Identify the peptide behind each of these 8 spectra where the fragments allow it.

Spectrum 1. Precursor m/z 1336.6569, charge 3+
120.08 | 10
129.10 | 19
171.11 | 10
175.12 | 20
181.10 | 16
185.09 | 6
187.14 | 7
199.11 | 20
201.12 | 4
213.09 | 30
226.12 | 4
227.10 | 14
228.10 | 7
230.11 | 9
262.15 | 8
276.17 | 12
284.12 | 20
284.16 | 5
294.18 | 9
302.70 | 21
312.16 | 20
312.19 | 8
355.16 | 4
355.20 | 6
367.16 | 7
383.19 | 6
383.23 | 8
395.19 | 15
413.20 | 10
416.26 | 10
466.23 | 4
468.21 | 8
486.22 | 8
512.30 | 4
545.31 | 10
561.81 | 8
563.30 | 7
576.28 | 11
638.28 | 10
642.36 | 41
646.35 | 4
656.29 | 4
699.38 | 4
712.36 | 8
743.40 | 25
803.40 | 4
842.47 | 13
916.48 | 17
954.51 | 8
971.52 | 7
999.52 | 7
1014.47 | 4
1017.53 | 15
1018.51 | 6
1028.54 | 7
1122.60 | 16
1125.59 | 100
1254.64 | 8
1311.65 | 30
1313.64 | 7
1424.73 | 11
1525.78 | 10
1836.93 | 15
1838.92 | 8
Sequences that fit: unassigned

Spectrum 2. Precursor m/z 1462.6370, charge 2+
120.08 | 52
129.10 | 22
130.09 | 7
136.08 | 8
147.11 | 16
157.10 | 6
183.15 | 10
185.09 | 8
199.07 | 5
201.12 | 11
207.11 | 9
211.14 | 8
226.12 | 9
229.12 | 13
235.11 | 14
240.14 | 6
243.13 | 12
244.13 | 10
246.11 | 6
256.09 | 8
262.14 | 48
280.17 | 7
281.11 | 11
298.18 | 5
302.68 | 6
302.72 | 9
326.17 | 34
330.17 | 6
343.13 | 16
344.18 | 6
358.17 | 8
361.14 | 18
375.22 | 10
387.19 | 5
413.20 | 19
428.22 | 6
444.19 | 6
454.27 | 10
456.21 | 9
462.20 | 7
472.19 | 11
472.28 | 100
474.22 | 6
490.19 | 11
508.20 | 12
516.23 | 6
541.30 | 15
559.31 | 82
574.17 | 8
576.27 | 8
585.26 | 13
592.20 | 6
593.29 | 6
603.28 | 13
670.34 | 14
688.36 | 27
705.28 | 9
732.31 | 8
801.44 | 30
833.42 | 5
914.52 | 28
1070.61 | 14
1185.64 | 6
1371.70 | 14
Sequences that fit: unassigned

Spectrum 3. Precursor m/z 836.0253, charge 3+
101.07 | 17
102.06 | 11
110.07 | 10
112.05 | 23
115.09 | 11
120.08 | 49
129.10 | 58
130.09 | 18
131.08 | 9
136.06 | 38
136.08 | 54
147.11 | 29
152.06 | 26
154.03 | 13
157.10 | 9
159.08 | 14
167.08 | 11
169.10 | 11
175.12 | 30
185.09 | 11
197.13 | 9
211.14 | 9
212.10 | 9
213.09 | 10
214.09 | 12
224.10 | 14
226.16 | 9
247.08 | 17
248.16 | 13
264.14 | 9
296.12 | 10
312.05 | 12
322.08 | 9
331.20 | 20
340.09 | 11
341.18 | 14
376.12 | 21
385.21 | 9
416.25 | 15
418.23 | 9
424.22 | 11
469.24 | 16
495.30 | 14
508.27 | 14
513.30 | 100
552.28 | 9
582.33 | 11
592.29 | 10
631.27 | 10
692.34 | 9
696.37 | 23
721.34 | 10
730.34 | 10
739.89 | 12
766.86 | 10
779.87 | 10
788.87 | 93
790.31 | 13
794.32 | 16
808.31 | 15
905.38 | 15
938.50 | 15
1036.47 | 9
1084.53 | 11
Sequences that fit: no reliable match

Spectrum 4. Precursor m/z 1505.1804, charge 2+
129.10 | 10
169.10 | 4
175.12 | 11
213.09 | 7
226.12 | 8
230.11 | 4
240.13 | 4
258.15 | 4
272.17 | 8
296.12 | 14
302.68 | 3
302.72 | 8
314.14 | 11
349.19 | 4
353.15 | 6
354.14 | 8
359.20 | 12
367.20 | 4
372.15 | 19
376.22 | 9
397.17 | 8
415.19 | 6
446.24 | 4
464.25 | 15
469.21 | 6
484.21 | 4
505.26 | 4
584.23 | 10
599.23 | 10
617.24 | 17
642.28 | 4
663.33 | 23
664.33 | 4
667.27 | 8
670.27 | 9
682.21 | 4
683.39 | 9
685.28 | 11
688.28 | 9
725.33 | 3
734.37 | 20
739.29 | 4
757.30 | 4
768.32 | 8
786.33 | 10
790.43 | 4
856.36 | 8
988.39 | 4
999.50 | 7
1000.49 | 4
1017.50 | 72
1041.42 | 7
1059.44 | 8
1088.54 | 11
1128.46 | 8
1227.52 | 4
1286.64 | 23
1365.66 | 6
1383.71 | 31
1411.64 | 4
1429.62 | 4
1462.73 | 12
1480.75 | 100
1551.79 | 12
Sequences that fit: no confident match

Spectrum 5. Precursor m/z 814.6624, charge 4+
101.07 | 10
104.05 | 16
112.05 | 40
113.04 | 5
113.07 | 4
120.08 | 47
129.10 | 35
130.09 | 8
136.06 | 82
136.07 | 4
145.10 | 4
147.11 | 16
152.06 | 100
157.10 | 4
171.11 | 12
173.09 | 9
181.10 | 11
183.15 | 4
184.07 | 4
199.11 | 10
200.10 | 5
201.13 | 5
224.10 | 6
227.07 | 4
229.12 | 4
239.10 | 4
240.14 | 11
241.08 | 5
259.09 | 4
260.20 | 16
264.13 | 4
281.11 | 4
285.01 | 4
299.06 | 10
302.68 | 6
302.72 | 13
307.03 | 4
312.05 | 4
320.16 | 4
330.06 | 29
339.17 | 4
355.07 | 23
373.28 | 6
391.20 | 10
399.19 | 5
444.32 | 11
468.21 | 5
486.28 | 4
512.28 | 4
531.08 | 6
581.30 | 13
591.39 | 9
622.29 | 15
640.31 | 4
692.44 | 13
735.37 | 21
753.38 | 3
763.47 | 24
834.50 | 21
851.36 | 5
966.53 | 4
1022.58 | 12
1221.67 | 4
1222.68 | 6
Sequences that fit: unknown

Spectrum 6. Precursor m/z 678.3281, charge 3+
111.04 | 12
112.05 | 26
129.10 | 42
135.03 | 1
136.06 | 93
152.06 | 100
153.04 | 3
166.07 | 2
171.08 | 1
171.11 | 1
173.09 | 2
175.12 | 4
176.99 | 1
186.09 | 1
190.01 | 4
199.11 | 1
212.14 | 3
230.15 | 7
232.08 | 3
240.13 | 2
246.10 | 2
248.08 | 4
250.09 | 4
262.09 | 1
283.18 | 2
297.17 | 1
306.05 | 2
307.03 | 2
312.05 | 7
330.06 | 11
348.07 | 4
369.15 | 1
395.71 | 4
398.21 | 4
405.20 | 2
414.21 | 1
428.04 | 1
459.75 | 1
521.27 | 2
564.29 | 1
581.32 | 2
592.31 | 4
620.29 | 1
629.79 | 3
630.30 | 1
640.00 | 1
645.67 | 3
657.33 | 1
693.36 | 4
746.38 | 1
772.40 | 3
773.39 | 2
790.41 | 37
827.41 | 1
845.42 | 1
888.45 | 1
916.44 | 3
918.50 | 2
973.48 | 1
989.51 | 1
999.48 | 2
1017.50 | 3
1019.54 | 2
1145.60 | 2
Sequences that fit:
* RS[Phospho]ATGTTSTATKPTASSATR | 50%
* RSAT[Phospho]GTTSTATKPTASSATR | 15%
* RSATGTTS[Phospho]TATKPTASSATR | 10%
* RSATGT[Phospho]TSTATKPTASSATR | 5%
Too few site-determining ions to place the modification firmly.
Peak labels (top candidate): 175.12 = y1, 297.17 = b3-H3PO4, 369.15 = b7-H2O^2+, 395.71 = y8^2+, 398.21 = b4-H3PO4, 459.75 = y9^2+, 521.27 = y5, 592.31 = y6, 645.67 = p-H3PO4^3+, 657.33 = b7-H3PO4, 693.36 = y7, 772.40 = y8-H2O, 773.39 = y8-NH3, 790.41 = y8, 845.42 = b9-H3PO4, 916.44 = b10-H3PO4, 918.50 = y9, 1017.50 = b11-H3PO4, 1019.54 = y10, 1145.60 = b12-H3PO4

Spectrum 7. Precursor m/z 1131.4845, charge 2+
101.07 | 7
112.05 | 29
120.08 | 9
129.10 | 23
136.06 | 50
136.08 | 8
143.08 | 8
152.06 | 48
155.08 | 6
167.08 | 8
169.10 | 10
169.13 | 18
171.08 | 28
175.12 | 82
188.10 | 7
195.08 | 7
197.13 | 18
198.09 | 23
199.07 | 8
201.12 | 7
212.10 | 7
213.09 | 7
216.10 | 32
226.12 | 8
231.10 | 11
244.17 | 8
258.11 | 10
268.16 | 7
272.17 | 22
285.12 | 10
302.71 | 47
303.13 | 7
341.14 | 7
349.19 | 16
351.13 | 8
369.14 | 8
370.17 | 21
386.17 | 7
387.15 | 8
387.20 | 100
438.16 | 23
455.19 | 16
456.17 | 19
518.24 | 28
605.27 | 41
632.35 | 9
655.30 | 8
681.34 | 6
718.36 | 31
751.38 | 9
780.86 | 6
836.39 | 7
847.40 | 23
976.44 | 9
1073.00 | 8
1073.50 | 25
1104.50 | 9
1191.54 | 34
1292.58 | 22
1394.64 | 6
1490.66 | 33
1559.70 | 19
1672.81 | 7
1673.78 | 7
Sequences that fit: unknown

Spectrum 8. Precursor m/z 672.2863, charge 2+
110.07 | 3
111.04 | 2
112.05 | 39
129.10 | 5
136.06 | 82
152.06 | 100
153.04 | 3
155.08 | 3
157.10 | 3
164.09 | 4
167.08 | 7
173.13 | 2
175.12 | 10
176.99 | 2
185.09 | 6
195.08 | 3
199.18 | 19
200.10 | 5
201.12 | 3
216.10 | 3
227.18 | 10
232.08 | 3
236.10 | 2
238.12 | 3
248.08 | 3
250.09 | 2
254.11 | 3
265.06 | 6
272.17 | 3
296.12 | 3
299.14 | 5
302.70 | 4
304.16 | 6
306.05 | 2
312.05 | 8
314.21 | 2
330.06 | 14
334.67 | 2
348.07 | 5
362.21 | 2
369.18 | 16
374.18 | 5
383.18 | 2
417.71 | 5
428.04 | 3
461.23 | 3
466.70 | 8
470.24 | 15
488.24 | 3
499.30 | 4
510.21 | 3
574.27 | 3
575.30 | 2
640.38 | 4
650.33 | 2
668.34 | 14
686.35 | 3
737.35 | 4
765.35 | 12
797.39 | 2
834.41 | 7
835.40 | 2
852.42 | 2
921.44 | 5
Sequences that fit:
* IIS[Phospho]PSPT[Phospho]PSER | 50%
* IIS[Phospho]PS[Phospho]PTPSER | 20%
* IIS[Phospho]PSPTPS[Phospho]ER | 15%
* IISPS[Phospho]PT[Phospho]PSER | 5%
Too few site-determining ions to place the modification firmly.
Peak labels (top candidate): 175.12 = y1, 199.18 = a2, 227.18 = b2, 304.16 = y2, 334.67 = y6-H3PO4^2+, 374.18 = y3-NH3, 466.70 = y8-H2O^2+, 470.24 = y4-H2O, 488.24 = y4, 510.21 = y9-H3PO4^2+, 668.34 = y6-H3PO4, 852.42 = y8-H3PO4

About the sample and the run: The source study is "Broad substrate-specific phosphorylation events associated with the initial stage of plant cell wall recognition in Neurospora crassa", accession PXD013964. The sample material stems from Neurospora crassa. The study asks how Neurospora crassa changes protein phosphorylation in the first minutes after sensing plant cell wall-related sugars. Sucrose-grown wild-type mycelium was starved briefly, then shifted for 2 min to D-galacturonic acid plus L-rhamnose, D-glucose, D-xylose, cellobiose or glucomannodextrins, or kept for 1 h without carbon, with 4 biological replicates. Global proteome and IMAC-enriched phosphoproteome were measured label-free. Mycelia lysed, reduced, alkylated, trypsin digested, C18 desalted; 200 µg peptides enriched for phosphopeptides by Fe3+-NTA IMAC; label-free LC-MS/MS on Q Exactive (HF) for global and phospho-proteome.